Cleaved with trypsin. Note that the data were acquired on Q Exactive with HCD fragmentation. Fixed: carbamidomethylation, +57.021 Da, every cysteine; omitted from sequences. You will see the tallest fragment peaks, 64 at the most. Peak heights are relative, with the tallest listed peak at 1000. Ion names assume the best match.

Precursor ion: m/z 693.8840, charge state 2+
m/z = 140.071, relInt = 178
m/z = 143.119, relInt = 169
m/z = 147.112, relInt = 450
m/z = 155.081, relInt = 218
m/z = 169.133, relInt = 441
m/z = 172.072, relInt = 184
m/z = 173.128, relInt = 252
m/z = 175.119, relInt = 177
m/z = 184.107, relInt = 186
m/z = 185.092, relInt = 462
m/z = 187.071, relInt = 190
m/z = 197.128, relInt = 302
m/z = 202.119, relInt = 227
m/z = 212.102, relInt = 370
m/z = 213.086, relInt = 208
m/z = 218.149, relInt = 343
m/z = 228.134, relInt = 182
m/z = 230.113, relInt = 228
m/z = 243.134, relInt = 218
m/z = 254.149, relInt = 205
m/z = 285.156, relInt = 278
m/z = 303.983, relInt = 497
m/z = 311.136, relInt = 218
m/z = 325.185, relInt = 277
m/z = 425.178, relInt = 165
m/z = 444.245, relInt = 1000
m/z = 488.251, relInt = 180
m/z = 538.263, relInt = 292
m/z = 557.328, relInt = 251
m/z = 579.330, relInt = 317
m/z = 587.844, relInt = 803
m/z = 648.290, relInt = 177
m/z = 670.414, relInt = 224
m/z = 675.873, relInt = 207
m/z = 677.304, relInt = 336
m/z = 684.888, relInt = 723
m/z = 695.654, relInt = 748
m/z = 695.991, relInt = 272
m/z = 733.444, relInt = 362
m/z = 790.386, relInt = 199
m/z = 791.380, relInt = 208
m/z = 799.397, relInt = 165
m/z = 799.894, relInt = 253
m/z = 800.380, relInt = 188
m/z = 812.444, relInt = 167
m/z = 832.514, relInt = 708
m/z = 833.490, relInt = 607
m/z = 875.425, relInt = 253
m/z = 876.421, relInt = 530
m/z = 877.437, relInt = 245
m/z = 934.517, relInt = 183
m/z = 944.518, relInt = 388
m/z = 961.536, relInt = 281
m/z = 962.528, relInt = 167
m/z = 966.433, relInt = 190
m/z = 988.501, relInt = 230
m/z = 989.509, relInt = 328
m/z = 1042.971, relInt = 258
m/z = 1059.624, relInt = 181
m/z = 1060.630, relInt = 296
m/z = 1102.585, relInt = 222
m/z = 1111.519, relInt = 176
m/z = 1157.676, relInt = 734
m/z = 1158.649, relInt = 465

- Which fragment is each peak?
  147.112 y1, 202.119 a2, 212.102 b2-H2O, 213.086 b2-NH3, 218.149 y2, 230.113 b2, 325.185 int. PVQ, 444.245 y4, 488.251 int. PVQY, 557.328 y5, 579.330 y10²⁺, 670.414 y6, 944.518 y8-NH3, 961.536 y8

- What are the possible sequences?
  QTPVQYLLPEAK (near certain, 99%)